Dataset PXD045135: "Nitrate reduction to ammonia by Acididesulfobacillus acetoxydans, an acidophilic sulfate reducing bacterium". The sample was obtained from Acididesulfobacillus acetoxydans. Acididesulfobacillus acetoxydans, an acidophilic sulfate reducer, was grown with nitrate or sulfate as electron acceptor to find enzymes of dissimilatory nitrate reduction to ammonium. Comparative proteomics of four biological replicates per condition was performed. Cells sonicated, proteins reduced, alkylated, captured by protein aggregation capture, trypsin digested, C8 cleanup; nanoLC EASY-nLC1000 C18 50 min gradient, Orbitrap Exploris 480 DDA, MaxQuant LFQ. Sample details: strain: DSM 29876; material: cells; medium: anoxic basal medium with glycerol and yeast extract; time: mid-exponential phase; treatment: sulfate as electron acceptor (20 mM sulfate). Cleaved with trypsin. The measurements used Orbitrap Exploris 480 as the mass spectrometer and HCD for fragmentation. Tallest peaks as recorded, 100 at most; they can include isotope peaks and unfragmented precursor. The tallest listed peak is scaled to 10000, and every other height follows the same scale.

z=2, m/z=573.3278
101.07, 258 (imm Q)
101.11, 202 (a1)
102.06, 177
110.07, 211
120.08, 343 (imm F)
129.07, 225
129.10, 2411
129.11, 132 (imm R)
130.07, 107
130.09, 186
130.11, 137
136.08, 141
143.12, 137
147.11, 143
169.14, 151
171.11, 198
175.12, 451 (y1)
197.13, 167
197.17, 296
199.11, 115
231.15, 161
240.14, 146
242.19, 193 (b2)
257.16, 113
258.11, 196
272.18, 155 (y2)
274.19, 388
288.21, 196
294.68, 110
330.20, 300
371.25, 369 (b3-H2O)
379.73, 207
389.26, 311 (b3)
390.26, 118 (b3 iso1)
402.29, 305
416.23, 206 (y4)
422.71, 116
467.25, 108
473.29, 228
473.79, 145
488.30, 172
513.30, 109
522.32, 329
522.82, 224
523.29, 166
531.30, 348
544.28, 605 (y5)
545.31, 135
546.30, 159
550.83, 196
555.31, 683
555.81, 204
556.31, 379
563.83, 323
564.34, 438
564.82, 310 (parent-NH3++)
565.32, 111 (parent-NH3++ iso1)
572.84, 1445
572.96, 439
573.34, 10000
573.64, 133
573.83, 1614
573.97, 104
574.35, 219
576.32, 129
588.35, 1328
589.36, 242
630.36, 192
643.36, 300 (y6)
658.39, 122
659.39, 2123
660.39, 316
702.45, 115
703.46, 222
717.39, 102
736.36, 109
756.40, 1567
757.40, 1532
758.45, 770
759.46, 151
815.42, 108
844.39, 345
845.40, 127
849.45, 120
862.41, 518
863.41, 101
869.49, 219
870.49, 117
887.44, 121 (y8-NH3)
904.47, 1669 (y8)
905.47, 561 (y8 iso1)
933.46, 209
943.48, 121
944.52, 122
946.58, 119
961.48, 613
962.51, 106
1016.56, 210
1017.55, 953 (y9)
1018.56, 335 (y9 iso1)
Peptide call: KLFNVQGSPR
Confidence: 99%
Formula: C51H84N16O14 | Calculated mass: 1144.6353 Da | Precursor mass error: +5.0 ppm | Cleavages seen: 8 of 9 | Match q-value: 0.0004 | Protein match: HEPN domain (DEACI_1107, A0A8S0WMC2) | Location: 26-35 | Measured neutral mass: 1144.641 Da | Order not shown by the fragments: G7-S8
Further peaks fit a co-eluting peptide: KFIPADGGIAR, charge 2, m/z 572.83; its peaks: y5 473.29, y8 756.40, y9 869.49, y10 1016.56